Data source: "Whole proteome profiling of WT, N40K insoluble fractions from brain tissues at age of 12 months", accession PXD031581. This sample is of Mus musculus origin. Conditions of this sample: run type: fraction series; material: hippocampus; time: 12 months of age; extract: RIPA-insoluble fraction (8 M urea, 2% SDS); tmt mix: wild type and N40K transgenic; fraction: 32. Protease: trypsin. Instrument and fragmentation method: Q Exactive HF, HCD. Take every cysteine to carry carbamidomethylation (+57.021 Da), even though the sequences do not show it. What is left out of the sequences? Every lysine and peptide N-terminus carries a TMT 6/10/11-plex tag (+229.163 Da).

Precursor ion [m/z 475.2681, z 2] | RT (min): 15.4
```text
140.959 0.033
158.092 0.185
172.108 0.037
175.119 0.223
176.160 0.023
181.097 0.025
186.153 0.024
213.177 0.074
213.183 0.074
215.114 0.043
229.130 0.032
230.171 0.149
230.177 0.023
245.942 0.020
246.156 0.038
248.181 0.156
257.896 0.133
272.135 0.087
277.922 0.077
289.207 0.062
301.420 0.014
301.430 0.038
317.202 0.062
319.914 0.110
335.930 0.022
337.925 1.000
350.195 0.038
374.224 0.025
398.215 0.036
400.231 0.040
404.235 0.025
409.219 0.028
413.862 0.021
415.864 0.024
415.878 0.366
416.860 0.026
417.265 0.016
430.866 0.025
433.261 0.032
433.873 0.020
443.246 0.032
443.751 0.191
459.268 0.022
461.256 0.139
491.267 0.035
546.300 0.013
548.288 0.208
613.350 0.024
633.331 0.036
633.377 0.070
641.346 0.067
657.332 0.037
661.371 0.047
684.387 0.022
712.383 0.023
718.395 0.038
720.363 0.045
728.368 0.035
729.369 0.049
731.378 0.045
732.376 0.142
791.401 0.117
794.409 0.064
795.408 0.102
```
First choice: SSSGLGGR
Confidence: high
Alternative assignments: none
PTMs: only the fixed ones; Calculated monoisotopic mass: 948.5191 Da; Mass error: +2.6 ppm; Explained intensity: 26%; Organism: Mus musculus; Residues whose order the peaks leave open: none
Peaks accounted for:
```text
140.959 0.033 = unassigned
158.092 0.185 = y1-NH3
172.108 0.037 = unassigned
175.119 0.223 = y1
176.160 0.023 = unassigned
181.097 0.025 = unassigned
186.153 0.024 = unassigned
213.177 0.074 = unassigned
213.183 0.074 = unassigned
215.114 0.043 = y2-NH3
229.130 0.032 = unassigned
230.171 0.149 = cleaved tag
230.177 0.023 = unassigned
245.942 0.020 = unassigned
246.156 0.038 = unassigned
248.181 0.156 = unassigned
257.896 0.133 = unassigned
272.135 0.087 = y3-NH3
277.922 0.077 = unassigned
289.207 0.062 = a1
301.420 0.014 = unassigned
301.430 0.038 = unassigned
317.202 0.062 = b1
319.914 0.110 = unassigned
335.930 0.022 = unassigned
337.925 1.000 = unassigned
350.195 0.038 = unassigned
374.224 0.025 = unassigned
398.215 0.036 = unassigned
400.231 0.040 = unassigned
404.235 0.025 = b2
409.219 0.028 = unassigned
413.862 0.021 = unassigned
415.864 0.024 = unassigned
415.878 0.366 = unassigned
416.860 0.026 = unassigned
417.265 0.016 = unassigned
430.866 0.025 = unassigned
433.261 0.032 = unassigned
433.873 0.020 = unassigned
443.246 0.032 = unassigned
443.751 0.191 = unassigned
459.268 0.022 = y5
461.256 0.139 = unassigned
491.267 0.035 = b3
546.300 0.013 = y6
548.288 0.208 = b4
613.350 0.024 = unassigned
633.331 0.036 = y7
633.377 0.070 = a5
641.346 0.067 = unassigned
657.332 0.037 = unassigned
661.371 0.047 = b5
684.387 0.022 = unassigned
712.383 0.023 = unassigned
718.395 0.038 = b6
720.363 0.045 = unassigned
728.368 0.035 = unassigned
729.369 0.049 = unassigned
731.378 0.045 = unassigned
732.376 0.142 = unassigned
791.401 0.117 = unassigned
794.409 0.064 = unassigned
795.408 0.102 = unassigned
```